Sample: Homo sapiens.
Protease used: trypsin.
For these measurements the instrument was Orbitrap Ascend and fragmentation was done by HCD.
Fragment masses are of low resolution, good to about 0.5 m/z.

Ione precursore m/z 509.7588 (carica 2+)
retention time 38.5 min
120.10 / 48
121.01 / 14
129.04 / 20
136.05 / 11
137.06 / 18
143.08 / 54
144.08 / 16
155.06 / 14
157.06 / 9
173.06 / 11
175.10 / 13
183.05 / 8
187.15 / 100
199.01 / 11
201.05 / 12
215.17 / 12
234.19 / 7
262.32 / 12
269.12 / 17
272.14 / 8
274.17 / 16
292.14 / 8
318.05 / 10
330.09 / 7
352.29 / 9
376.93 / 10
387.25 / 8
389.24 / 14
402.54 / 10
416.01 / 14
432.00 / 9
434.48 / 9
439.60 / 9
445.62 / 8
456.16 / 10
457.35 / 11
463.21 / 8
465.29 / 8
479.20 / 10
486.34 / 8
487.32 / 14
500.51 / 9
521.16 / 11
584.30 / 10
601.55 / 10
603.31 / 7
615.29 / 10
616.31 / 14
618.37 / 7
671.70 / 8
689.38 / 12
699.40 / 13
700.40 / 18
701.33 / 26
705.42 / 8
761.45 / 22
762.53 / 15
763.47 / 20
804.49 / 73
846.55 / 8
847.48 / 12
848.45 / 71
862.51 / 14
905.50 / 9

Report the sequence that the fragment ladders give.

The precursor appears at m/z 509.7588 with charge 2+; its neutral mass is 1017.503 Da.

The y series is read from the C-terminus and starts from water plus a proton (19.018):
y(n) 155.06: +136.04 = a gap, left open
y(n) 269.12: +114.06 = N
y(n) 487.32: +218.20 = maybe A + F, or A + M(+15.99), or M + S; order not shown
y(n) 618.37: +131.05 = M
y(n) 689.38: +71.01 = A
y(n) 804.49: +115.11 = D
Remaining mass between the last y ion and MH+: 214.02 = maybe D + V, or L/I + T; order not shown

b ions read from the N-terminal end; the starting point is a proton (1.007):
b2 215.17: +214.16 = maybe D + V, or L/I + T; order not shown
b3 330.09: +114.92 = D
b(n) 603.31: +273.22 = maybe C(+57.02) + L/I, or S + W; order not shown
Gap between the last b ion and the whole peptide (MH+, less water): 397.19 = a gap, left open

Between the cleavages of b 603.31 and y 487.32, by the precursor mass: 71.11 = A
Between the cleavages of b 603.31 and y 269.12, by the precursor mass: 147.09 = F

Together the steps give [214.16 Da]DAMAFN[136.04 Da], with each open stretch written as its mass.

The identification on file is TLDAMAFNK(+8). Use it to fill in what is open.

TL accounts for the 214.16 gap (calc. 214.132).
K(+8) accounts for the 136.04 gap (calc. 136.109).
Its calculated mass is 1017.504 Da, and the precursor gives 1017.503.

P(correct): 0.99
Ion assignments: imm(F) 120.10, y1-18 137.06, y1 155.06, a2 187.15, b2 215.17, y2 269.12, b3 330.09, y4 487.32, b6 603.31, y5 618.37, y6 689.38, y7 804.49